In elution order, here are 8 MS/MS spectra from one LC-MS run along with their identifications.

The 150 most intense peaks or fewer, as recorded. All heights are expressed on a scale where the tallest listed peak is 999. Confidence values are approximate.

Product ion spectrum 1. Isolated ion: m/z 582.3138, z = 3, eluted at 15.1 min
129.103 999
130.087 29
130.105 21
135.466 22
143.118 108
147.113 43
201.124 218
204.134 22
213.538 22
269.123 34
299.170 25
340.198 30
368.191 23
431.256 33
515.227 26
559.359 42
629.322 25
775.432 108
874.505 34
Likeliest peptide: DIKPGNVM[+15.9949]VTDKGQVK [90%]
Mods: oxidation on M8; Precursor error: +0.4 ppm
Peak identities: 147.113 y1+ | 431.256 y4+ | 559.359 y5+ | 775.432 y7+ | 874.505 y8+ | 129.103 y1-H2O+ | 130.087 y1-NH3+ | 201.124 a2+ | 269.123 int. PGN | 368.191 int. PGNV | 515.227 int. PGNVM[+15.9949] | 130.105 y1-H2O+ iso1

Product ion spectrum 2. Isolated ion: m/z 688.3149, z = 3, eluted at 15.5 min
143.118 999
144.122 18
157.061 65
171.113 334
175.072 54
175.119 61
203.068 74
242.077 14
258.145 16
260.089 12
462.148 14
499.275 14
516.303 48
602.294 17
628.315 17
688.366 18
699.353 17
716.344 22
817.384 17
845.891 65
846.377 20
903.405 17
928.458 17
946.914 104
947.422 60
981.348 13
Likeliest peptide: AVSDGSDLDEEQTAEANRR [90%]
Mods: none; Precursor error: +1.4 ppm
Peak identities: 175.119 y1+ | 516.303 y4+ | 602.294 y10++ | 716.344 y12++ | 817.384 y14++ | 845.891 y15++ | 903.405 y16++ | 946.914 y17++ | 171.113 b2+ | 258.145 b3+ | 499.275 y4-NH3+ | 628.315 y5-NH3+ | 699.353 y6-NH3+ | 928.458 y8-NH3+ | 143.118 a2+ | 175.072 int. SD-CO | 203.068 int. SD | 242.077 int. SDG-H2O | 260.089 int. SDG | 144.122 a2+ iso1 | 947.422 y17++ iso1

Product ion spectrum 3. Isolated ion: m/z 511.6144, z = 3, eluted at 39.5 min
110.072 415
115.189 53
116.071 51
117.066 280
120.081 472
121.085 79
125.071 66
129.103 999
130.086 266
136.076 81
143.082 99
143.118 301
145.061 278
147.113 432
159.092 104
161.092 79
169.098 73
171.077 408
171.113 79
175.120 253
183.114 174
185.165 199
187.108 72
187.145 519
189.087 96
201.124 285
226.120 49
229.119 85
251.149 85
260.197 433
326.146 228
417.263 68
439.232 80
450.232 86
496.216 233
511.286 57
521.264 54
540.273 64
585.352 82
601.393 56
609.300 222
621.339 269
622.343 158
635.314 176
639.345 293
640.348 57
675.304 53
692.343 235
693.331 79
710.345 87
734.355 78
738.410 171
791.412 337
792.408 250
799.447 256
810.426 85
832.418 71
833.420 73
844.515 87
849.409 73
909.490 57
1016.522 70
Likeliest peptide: RIFPAVDVNASSTR [90%]
Mods: none; Precursor error: +7.0 ppm
Peak identities: 175.120 y1+ | 450.232 y4+ | 521.264 y5+ | 635.314 y6+ | 849.409 y8+ | 417.263 b3+ | 585.352 b5+ | 799.447 b7+ | 120.081 Imm-F | 121.085 Imm-F iso1

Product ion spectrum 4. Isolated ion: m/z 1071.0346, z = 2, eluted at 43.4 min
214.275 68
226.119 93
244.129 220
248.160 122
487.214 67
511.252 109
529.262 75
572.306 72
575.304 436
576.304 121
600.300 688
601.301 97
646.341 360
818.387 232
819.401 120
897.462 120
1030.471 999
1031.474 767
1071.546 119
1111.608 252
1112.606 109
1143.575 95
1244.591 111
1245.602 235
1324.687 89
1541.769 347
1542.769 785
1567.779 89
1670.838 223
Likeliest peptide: LDDKGAPTVTIPDGDAPTETK [90%]
Mods: none; Precursor error: +0.5 ppm
Peak identities: 248.160 y2+ | 575.304 y5+ | 646.341 y6+ | 818.387 y8+ | 1030.471 y10+ | 1244.591 y12+ | 1541.769 y15+ | 529.262 b5+ | 600.300 b6+ | 897.462 b9+ | 1111.608 b11+ | 511.252 b5-H2O+ | 572.306 a6+ | 226.119 int. GAP | 244.129 int. DK | 576.304 y5+ iso1 | 601.301 b6+ iso1 | 1031.474 y10+ iso1 | 1112.606 b11+ iso1

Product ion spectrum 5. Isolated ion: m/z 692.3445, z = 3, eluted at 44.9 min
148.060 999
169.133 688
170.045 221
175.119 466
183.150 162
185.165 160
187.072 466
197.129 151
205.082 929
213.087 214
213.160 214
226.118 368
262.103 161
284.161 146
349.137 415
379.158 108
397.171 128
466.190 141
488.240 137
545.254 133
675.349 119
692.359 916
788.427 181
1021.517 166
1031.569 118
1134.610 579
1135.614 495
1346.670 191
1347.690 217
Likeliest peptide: LPQYRPHEIPDPSPVSGGE [90%]
Mods: none; Precursor error: -0.1 ppm
Peak identities: 148.060 y1+ | 205.082 y2+ | 262.103 y3+ | 349.137 y4+ | 545.254 y6+ | 1021.517 b8+ | 1134.610 b9+ | 1346.670 b11+ | 187.072 y2-H2O+ | 183.150 a2+ | 169.133 int. PV-CO | 197.129 int. PV | 213.087 int. PD | 226.118 int. PQ | 284.161 int. SPV | 397.171 int. PDPS | 1135.614 b9+ iso1

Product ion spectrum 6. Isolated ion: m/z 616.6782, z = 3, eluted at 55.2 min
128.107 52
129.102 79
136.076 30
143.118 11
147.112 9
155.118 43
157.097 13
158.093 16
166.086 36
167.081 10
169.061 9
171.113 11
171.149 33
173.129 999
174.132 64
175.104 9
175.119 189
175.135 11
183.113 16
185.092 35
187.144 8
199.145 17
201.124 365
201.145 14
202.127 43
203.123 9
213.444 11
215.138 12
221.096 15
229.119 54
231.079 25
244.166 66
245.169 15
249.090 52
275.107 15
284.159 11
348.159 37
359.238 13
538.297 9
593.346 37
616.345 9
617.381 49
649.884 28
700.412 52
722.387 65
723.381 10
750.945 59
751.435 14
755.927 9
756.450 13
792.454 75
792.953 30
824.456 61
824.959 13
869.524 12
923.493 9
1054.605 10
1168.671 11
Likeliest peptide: TVM[+15.9949]TTLNGQLRPVFVR [90%]
Mods: oxidation on M3; Precursor error: +2.2 ppm
Peak identities: 175.119 y1+ | 593.346 y10++ | 649.884 y11++ | 700.412 y12++ | 824.456 y14++ | 201.124 b2+ | 348.159 b3+ | 158.093 y1-NH3+ | 756.450 y6-NH3+ | 792.454 y14-CH4SO++ | 183.113 b2-H2O+ | 284.159 b3-CH4SO+ | 173.129 a2+ | 187.144 int. TL-CO | 215.138 int. TL | 221.096 int. M[+15.9949]T-CO | 231.079 int. M[+15.9949]T-H2O | 249.090 int. M[+15.9949]T | 174.132 a2+ iso1 | 175.135 a2+ iso2 | 202.127 b2+ iso1 | 792.953 y14-CH4SO++ iso1 | 824.959 y14++ iso1

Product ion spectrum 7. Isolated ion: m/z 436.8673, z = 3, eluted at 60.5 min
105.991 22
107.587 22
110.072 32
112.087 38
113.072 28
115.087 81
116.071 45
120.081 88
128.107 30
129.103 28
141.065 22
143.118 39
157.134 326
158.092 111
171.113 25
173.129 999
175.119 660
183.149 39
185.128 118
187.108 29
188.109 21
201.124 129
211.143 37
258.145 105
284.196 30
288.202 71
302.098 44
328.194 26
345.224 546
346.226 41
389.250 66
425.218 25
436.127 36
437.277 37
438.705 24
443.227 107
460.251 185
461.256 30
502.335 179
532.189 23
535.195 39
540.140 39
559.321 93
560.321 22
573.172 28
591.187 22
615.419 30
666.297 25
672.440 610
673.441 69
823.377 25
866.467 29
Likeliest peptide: M[+15.9949]TSPGSSANDAVR [90%]
Mods: oxidation on M1; Precursor error: +1.9 ppm
Peak identities: 175.119 y1+ | 345.224 y3+ | 460.251 y4+ | 438.705 y9++ | 158.092 y1-NH3+ | 328.194 y3-NH3+ | 443.227 y4-NH3+ | 112.087 Imm-R-NH3 | 346.226 y3+ iso1 | 461.256 y4+ iso1
Further peaks fit a co-eluting peptide: SIGLLLTR, charge 2, m/z 436.78; its peaks: 201.124 b2+ | 258.145 b3+ | 389.250 y3+ | 502.335 y4+ | 615.419 y5+ | 672.440 y6+

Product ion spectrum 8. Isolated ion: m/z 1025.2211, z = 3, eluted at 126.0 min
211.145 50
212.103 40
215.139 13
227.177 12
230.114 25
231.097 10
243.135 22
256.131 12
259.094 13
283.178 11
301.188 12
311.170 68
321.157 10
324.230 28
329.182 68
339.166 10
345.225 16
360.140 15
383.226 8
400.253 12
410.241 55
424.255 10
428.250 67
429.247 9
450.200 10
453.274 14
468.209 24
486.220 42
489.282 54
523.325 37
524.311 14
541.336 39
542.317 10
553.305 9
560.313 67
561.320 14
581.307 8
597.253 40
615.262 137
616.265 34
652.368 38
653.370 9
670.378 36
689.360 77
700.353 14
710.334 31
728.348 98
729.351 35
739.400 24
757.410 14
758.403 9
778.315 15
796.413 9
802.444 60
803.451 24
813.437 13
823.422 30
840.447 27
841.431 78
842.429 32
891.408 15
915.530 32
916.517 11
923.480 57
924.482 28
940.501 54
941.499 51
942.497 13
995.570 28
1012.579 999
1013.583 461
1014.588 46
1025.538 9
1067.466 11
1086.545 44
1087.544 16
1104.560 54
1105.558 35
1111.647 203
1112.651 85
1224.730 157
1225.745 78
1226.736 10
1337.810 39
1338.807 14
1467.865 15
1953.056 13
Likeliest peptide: GATVVLESTTYPGTTEEILVPLLEAGSGLR [90%]
Mods: none; Precursor error: +6.0 ppm
Peak identities: 345.225 y3+ | 489.282 y5+ | 560.313 y6+ | 689.360 y7+ | 802.444 y8+ | 915.530 y9+ | 1012.579 y10+ | 1111.647 y11+ | 1224.730 y12+ | 1337.810 y13+ | 230.114 b3+ | 329.182 b4+ | 428.250 b5+ | 541.336 b6+ | 670.378 b7+ | 757.410 b8+ | 212.103 b3-H2O+ | 311.170 b4-H2O+ | 410.241 b5-H2O+ | 523.325 b6-H2O+ | 652.368 b7-H2O+ | 739.400 b8-H2O+ | 840.447 b9-H2O+ | 1104.560 b11-H2O+ | 301.188 a4+ | 400.253 a5+ | 211.145 int. PL | 215.139 int. LE-CO | 227.177 int. IL | 231.097 int. TE | 243.135 int. LE | 256.131 int. PGT | 259.094 int. EE | 324.230 int. PLL | 360.140 int. TEE | 453.274 int. PLLE | 486.220 int. PGTTE | 524.311 int. PLLEA | 615.262 int. PGTTEE | 561.320 y6+ iso1 | 616.265 int. PGTTEE iso1 | 653.370 b7-H2O+ iso1 | 803.451 y8+ iso1 | 1013.583 y10+ iso1 | 1014.588 y10+ iso2 | 1105.558 b11-H2O+ iso1 | 1112.651 y11+ iso1 | 1338.807 y13+ iso1

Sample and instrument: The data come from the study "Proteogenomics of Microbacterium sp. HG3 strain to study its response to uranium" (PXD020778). The sample was sourced from Microbacterium sp. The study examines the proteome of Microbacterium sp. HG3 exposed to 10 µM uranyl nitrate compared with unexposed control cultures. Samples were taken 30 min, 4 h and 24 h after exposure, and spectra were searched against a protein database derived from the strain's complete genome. The enzyme used for digestion was trypsin. Recorded on Q Exactive HF.